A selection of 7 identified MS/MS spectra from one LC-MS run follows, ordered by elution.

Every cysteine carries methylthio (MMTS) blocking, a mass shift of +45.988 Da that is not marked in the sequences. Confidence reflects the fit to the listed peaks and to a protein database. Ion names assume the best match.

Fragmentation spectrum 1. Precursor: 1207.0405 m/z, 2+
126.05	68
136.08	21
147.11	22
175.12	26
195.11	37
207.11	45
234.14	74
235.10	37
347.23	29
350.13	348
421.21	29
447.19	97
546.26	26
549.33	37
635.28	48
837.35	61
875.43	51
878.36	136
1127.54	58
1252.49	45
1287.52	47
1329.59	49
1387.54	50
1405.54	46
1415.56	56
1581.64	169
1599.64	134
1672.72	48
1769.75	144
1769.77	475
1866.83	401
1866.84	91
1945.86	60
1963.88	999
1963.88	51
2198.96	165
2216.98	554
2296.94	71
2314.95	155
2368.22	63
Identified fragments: 136.08 -> Imm-Y | 147.11 -> y1 | 195.11 -> int(PP) | 207.11 -> a2 | 234.14 -> y2 | 347.23 -> y3 | 350.13 -> b3 | 546.26 -> b5 | 549.33 -> y5 | 635.28 -> int(PPPPMD) | 875.43 -> y7 | 1127.54 -> y9 | 1329.59 -> y11 | 1672.72 -> y14 | 1769.77 -> y15 | 1866.83 -> y16 | 1945.86 -> y17-H2O | 1963.88 -> y17
Suggested sequence: SFDVPPPPMDSDHDYYTTISK selected as M+1 (very high)

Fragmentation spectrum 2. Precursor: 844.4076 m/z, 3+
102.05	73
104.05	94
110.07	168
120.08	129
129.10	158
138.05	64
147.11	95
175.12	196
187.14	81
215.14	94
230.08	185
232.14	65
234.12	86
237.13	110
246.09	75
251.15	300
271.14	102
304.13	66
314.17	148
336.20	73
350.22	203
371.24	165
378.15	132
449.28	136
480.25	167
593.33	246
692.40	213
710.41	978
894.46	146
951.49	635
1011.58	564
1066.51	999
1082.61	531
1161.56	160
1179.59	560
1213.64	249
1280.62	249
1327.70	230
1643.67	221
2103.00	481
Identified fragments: 110.07 -> Imm-H | 120.08 -> Imm-F | 175.12 -> y1 | 187.14 -> int(TL-CO) | 215.14 -> int(TL) | 232.14 -> y2 | 237.13 -> int(HV) | 251.15 -> b2 | 336.20 -> int(HVV) | 350.22 -> b3 | 449.28 -> b4 | 480.25 -> y4 | 593.33 -> y5 | 692.40 -> y6 | 894.46 -> y8 | 951.49 -> y9 | 1066.51 -> y10 | 1179.59 -> y11 | 1280.62 -> y12
Suggested sequence: LHVVEGADDENATLDGSDVLFTGR selected as M+1 (very high)

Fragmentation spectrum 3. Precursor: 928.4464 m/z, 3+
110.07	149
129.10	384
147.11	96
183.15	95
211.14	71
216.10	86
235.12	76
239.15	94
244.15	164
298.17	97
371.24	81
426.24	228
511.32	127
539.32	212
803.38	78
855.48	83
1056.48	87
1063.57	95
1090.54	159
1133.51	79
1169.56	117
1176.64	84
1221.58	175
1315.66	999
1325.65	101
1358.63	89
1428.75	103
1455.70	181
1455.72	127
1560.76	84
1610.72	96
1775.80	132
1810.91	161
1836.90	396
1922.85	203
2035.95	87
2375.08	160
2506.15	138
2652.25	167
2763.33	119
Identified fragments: 110.07 -> Imm-H | 129.10 -> y1-H2O | 147.11 -> y1 | 1063.57 -> b9 | 1090.54 -> y9 | 1176.64 -> b10 | 1221.58 -> y10 | 1325.65 -> b11 | 1358.63 -> y11 | 1455.70 -> y12 | 2375.08 -> b20-H2O | 2652.25 -> y22
Suggested sequence: KFIQDNIFGLCPHMTEDNKDQIK selected as M+3 (high)

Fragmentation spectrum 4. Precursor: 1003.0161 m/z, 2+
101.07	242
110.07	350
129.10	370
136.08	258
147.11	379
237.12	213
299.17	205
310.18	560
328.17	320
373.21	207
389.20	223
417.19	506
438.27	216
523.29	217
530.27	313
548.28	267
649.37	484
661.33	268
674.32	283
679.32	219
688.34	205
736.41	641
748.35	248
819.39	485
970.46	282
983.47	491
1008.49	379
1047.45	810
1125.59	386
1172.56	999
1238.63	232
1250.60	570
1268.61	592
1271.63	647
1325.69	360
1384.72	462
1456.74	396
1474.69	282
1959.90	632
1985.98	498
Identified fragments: 101.07 -> Imm-Q | 110.07 -> Imm-H | 129.10 -> y1-H2O | 136.08 -> Imm-Y | 310.18 -> y2 | 328.17 -> int(PMV) | 417.19 -> b4-H2O | 530.27 -> b5-H2O | 548.28 -> b5 | 674.32 -> b13-H2O^2 | 679.32 -> b6 | 736.41 -> y6 | 748.35 -> b7-H2O | 1008.49 -> b9-H2O | 1125.59 -> y10 | 1250.60 -> b12-H2O | 1268.61 -> b12 | 1325.69 -> y12 | 1456.74 -> y13
Suggested sequence: EPAHLMSIFGGQPMVVYK selected as M+1 (high)

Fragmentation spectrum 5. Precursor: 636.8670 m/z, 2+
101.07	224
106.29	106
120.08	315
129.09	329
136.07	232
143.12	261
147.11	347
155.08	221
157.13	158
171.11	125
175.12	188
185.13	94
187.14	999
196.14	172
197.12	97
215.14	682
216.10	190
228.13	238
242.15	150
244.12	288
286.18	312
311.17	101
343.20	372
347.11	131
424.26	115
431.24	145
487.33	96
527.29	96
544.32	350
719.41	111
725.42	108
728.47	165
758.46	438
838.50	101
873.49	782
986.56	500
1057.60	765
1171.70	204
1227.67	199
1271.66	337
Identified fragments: 157.13 -> int(LA-CO) | 175.12 -> y1 | 185.13 -> int(LA) | 187.14 -> a2 | 197.12 -> b2-H2O | 215.14 -> b2 | 286.18 -> b3 | 431.24 -> y4 | 527.29 -> y5-NH3 | 544.32 -> y5 | 758.46 -> y7 | 873.49 -> y8 | 986.56 -> y9 | 1057.60 -> y10
Suggested sequence: TLALDTILANAR selected as M+1 (high)

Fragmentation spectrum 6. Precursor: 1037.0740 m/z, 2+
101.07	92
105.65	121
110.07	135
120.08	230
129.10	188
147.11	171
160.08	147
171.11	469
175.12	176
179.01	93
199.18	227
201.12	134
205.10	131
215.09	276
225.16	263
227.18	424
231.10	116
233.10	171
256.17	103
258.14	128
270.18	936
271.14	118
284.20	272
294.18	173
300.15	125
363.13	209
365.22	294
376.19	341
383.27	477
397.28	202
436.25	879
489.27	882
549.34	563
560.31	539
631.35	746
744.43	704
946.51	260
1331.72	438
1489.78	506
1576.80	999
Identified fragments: 101.07 -> Imm-Q | 129.10 -> y1-H2O | 147.11 -> y1 | 171.11 -> b2 | 258.14 -> int(ISG) | 270.18 -> b3 | 284.20 -> int(AVL) | 383.27 -> b4 | 397.28 -> int(AVLI) | 946.51 -> y8 | 1331.72 -> y12 | 1489.78 -> y14 | 1576.80 -> y15
Suggested sequence: VAVLISGTGTNLQALMEQVK selected as M+1 (high)

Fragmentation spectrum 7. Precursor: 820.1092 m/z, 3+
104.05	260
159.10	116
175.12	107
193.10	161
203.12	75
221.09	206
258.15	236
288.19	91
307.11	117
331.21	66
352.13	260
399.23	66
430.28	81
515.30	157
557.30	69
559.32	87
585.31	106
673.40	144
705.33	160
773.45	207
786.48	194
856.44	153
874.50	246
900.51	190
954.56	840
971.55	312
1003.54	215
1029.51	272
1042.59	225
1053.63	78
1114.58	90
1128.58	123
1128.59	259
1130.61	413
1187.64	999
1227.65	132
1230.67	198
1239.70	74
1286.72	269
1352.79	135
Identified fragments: 175.12 -> y1 | 557.30 -> y10-H2O^2 | 705.33 -> b6 | 773.45 -> y7 | 874.50 -> y8 | 1003.54 -> y9 | 1029.51 -> b9 | 1114.58 -> y10-NH3 | 1128.58 -> b10 | 1227.65 -> b11 | 1230.67 -> y11
Suggested sequence: SVYAHFPINVVVQETGSLVEIR selected as M+1 (high)

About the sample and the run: Origin (species): Acipenser baerii. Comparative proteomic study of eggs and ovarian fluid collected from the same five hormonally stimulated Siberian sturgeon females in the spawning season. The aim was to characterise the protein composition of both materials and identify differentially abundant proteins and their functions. The proteins had been digested by trypsin. Acquisition instrument: Orbitrap Exploris 480.